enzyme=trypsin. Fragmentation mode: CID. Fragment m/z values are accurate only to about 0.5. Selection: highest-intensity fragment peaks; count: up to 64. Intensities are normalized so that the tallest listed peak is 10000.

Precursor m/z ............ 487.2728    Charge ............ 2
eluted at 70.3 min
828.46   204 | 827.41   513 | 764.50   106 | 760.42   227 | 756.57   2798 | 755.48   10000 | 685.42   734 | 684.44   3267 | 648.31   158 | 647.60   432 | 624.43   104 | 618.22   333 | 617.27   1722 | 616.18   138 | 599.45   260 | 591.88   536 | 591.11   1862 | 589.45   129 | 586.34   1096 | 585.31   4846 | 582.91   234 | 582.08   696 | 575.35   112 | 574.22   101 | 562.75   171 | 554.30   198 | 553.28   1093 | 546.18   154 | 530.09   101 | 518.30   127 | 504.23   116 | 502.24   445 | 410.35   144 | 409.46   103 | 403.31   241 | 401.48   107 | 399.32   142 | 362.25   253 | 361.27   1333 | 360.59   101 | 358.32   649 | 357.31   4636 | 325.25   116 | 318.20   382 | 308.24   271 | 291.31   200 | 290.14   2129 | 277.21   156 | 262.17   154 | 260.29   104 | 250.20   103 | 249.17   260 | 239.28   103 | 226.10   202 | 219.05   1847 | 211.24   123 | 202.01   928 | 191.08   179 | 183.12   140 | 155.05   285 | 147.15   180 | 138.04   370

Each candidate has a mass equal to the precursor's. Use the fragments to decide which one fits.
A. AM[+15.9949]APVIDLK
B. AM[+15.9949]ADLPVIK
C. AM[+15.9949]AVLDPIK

Best fit: C
How many b and y ions does each candidate match? 8 for A, 8 for B and 11 for C.

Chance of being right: 99%
Peak annotations: 202.01 b2-NH3 | 219.05 b2 | 290.14 b3 | 357.31 y3 | 358.32 y3 isotope | 361.27 a4 | 502.24 b5 | 585.31 y5 | 586.34 y5 isotope | 617.27 b6 | 618.22 b6 isotope | 684.44 y6 | 685.42 y6 isotope | 755.48 y7 | 756.57 y7 isotope | 827.41 b8 | 828.46 b8 isotope